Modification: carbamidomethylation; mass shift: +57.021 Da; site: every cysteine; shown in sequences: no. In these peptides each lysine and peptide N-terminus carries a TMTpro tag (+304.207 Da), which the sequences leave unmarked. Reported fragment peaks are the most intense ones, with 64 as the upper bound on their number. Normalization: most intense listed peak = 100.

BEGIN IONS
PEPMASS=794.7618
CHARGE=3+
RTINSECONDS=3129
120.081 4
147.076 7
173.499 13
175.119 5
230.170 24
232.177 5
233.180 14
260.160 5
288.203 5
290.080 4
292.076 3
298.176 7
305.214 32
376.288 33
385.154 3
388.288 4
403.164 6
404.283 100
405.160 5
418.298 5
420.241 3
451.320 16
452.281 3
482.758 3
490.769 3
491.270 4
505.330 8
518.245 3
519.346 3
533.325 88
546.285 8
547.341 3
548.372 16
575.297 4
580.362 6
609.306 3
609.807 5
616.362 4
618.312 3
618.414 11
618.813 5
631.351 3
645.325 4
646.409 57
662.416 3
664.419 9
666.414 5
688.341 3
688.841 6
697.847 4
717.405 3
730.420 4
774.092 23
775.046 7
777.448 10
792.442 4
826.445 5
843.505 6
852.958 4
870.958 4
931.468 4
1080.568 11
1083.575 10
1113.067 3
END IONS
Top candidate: LTFCHQGSASVLDNPK
Probability: 0.90
Molecular formula: C92[13C]14H170N24[15N]4O31S; Monoisotopic mass: 2381.2659 Da; Error: -1.0 ppm; Backbone bonds with an ion: 10 of 15; Protein: dipeptidyl-peptidase IV (Dpp9, A0A8I6GBE0); Observed mass: 2381.264 Da; Order not fixed by the main ion series: H5-Q6, G7-S8, A9-L12
Fragment matches: {"305.21": "intact tag", "451.32": "y1", "548.37": "y2", "777.45": "y4", "546.29": "b6++", "418.30": "b1", "666.41": "b3", "826.45": "b4", "120.08": "imm F", "662.42": "y3", "618.31": "b8++", "519.35": "b2", "688.34": "b10-H2O++", "609.31": "b8-H2O++"}

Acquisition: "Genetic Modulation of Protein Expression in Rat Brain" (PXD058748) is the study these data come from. The analysed material came from Rattus norvegicus. Enzyme used for proteolysis: trypsin. Run on Orbitrap Fusion, fragmented with HCD.